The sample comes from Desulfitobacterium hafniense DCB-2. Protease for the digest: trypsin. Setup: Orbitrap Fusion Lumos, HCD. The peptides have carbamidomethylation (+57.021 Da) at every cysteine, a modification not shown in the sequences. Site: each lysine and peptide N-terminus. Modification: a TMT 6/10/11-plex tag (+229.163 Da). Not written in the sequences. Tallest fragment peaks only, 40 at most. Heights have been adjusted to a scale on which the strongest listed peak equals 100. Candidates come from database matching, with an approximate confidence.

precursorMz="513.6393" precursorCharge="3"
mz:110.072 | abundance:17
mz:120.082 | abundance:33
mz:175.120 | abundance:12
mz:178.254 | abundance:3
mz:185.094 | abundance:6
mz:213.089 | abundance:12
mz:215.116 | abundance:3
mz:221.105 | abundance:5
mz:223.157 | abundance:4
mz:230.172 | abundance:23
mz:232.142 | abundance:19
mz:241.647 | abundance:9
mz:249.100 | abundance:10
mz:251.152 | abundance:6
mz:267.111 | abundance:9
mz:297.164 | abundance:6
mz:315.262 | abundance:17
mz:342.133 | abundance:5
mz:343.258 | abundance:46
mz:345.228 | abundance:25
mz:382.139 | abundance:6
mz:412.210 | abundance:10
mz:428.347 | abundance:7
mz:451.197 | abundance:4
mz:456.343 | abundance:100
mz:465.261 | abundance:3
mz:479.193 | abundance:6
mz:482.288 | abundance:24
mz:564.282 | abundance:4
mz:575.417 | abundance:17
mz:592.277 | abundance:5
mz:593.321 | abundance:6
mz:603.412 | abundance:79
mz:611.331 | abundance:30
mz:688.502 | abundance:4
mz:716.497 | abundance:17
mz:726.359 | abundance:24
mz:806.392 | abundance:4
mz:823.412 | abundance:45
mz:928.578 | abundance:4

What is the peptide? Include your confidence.
ILFLPDEHLGR 99%

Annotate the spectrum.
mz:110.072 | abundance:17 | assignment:H immonium
mz:120.082 | abundance:33 | assignment:F immonium
mz:175.120 | abundance:12 | assignment:y1
mz:178.254 | abundance:3 | assignment:?
mz:185.094 | abundance:6 | assignment:int(PD-CO)
mz:213.089 | abundance:12 | assignment:int(PD)
mz:215.116 | abundance:3 | assignment:y2-NH3
mz:221.105 | abundance:5 | assignment:?
mz:223.157 | abundance:4 | assignment:int(HL-CO)
mz:230.172 | abundance:23 | assignment:intact tag
mz:232.142 | abundance:19 | assignment:y2
mz:241.647 | abundance:9 | assignment:y4(2+)
mz:249.100 | abundance:10 | assignment:int(EH-H2O)
mz:251.152 | abundance:6 | assignment:int(HL)
mz:267.111 | abundance:9 | assignment:int(EH)
mz:297.164 | abundance:6 | assignment:y5-H2O(2+)
mz:315.262 | abundance:17 | assignment:a1
mz:342.133 | abundance:5 | assignment:int(PDE)
mz:343.258 | abundance:46 | assignment:b1
mz:345.228 | abundance:25 | assignment:y3
mz:382.139 | abundance:6 | assignment:int(DEH)
mz:412.210 | abundance:10 | assignment:y7(2+)
mz:428.347 | abundance:7 | assignment:a2
mz:451.197 | abundance:4 | assignment:?
mz:456.343 | abundance:100 | assignment:b2
mz:465.261 | abundance:3 | assignment:y4-NH3
mz:479.193 | abundance:6 | assignment:int(PDEH)
mz:482.288 | abundance:24 | assignment:y4
mz:564.282 | abundance:4 | assignment:?
mz:575.417 | abundance:17 | assignment:a3
mz:592.277 | abundance:5 | assignment:int(PDEHL)
mz:593.321 | abundance:6 | assignment:y5-H2O
mz:603.412 | abundance:79 | assignment:b3
mz:611.331 | abundance:30 | assignment:y5
mz:688.502 | abundance:4 | assignment:a4
mz:716.497 | abundance:17 | assignment:b4
mz:726.359 | abundance:24 | assignment:y6
mz:806.392 | abundance:4 | assignment:y7-NH3
mz:823.412 | abundance:45 | assignment:y7
mz:928.578 | abundance:4 | assignment:b6

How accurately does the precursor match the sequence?
The computed m/z is 513.6346; the error is therefore +9.2 ppm.

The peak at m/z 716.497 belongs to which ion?
At m/z 716.497: b4, corresponding to the first 4 residues (ILFL), charge 1+.

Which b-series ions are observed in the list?
b1, b2, b3, b4 and b6.

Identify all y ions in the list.
y1, y2, y3, y4, y5, y6 and y7.